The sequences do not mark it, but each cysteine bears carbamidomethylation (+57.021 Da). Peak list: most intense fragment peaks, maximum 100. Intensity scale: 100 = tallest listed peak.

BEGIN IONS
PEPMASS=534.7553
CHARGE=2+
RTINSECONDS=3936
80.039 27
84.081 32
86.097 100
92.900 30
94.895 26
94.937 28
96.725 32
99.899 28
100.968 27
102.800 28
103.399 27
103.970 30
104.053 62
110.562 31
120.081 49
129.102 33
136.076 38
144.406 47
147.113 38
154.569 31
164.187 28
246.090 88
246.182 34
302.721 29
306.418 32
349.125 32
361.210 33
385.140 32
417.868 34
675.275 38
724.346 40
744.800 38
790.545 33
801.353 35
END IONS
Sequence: MNVFDTDVK (0.99)
Chemical formula: C46H73N11O16S
Theoretical neutral mass: 1067.4957 Da
Explained intensity: 32%
Cleavages seen: 5 of 8
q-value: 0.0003
Protein: Sarcoplasmic/endoplasmic reticulum calcium ATPase 2 (ATP2A2, A0A671UJP1)
Position in protein: 463-471
Neutral mass: 1067.496 Da
Order not shown by the fragments: M1-N2, F4-T6
Interpreted peaks:
Imm-K-NH3	84.081
Imm-M	104.053
Imm-F	120.081
y1-H2O	129.102
y1	147.113
b2	246.090
y2	246.182
y3	361.210
y6	724.346

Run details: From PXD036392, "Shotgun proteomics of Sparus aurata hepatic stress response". The sample derives from Sparus aurata. Sample conditions: material: liver; trial: net handling; time: 45 days. Proteins were cut into peptides with trypsin. Tandem mass spectra were obtained on Q Exactive.